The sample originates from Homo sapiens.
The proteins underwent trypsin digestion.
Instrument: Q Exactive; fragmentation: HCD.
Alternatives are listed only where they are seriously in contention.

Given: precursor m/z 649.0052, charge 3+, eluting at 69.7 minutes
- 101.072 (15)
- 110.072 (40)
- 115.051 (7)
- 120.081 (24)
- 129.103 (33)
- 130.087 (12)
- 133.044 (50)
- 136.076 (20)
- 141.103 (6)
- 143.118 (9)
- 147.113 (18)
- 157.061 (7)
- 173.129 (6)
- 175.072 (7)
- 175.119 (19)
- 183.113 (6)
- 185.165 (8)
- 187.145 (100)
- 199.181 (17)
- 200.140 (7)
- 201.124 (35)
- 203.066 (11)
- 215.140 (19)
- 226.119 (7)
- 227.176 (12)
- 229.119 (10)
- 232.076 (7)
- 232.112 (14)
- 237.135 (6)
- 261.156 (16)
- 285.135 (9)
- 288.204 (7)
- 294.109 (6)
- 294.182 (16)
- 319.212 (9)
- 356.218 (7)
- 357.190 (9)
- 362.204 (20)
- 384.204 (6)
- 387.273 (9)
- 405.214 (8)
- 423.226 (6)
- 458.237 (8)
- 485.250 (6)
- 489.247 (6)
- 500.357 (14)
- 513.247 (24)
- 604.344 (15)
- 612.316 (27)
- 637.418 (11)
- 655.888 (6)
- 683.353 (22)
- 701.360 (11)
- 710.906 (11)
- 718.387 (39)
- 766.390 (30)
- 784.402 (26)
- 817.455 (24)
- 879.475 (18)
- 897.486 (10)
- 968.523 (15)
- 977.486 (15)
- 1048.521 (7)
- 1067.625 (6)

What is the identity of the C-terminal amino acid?
K, that is, lysine.

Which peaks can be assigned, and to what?
imm H (110.072), imm F (120.081), y1-18 (129.103), y1-17 (130.087), imm C(cam) (133.044), y1 (147.113), int(TL-28) (187.145), a2 (201.124), int(TL) (215.140), b2 (229.119), int(AC[+57.0215]) (232.076), int(HV) (237.135), y2 (261.156), int(FH) (285.135), int(NK[+114.0429]) (357.190), y3 (362.204), int(FHV) (384.204), int(NK[+114.0429]T) (458.237), a4 (485.250), y7^2+ (489.247), b4 (513.247), y4 (604.344), b5 (612.316), b6 (683.353), y5-17 (701.360), y5 (718.387), b7-18 (766.390), b7 (784.402), y6 (817.455), b8-18 (879.475), b8 (897.486), b9 (968.523), y7 (977.486), y8 (1048.521)

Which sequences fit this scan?
DIFHVATLAC[+57.0215]VNK[+114.0429]TNK, 99%

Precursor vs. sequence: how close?
The calculated m/z equals 649.0035; accordingly, the error equals +2.6 ppm.